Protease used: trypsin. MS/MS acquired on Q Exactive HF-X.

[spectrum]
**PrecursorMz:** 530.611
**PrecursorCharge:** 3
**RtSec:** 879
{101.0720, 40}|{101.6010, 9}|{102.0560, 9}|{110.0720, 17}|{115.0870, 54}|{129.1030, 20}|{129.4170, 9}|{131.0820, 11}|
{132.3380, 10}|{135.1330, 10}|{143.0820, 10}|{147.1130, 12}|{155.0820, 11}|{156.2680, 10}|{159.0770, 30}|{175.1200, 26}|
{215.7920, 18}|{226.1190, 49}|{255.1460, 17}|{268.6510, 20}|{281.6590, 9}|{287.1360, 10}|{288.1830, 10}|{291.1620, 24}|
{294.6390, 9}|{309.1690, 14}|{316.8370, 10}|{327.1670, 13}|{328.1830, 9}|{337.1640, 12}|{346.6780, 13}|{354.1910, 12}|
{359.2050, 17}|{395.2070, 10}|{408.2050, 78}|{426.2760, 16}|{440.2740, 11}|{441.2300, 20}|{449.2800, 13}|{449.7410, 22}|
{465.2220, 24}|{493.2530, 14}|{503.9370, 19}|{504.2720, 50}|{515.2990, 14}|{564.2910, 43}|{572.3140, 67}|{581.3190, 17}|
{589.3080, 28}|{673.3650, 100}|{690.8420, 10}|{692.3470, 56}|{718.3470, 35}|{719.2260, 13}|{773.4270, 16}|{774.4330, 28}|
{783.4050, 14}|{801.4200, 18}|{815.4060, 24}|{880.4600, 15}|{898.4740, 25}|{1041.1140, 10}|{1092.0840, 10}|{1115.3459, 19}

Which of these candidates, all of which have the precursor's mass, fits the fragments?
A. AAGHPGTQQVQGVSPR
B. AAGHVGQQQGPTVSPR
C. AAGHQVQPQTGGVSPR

(C)
Number of matched b and y ions: 5 for A, 5 for B and 15 for C.

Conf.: confident, 99%
Annotated peaks: y7 at 673.3650 | y6 at 572.3140 | b7 at 692.3470 | a2 at 115.0870 | internal QP at 226.1190 | b6 at 564.2910 | immonium Q at 101.0720 | internal TG at 159.0770 | y1 at 175.1200 | y9 at 898.4740 | b5 at 465.2220 | y9^2+ at 449.7410 | y9-NH3^2+ at 441.2300 | y8 at 801.4200 | y3 at 359.2050 | y2-NH3 at 255.1460 | immonium H at 110.0720 | y9-H2O at 880.4600 | a4 at 309.1690 | internal HQVQ at 493.2530 | y5 at 515.2990 | y8-H2O at 783.4050 | internal PQT at 327.1670 | b7^2+ at 346.6780 | b4 at 337.1640 | internal TG-CO at 131.0820 | b8^2+ at 395.2070 | internal QTG at 287.1360 | b2 at 143.0820 | y7-H2O^2+ at 328.1830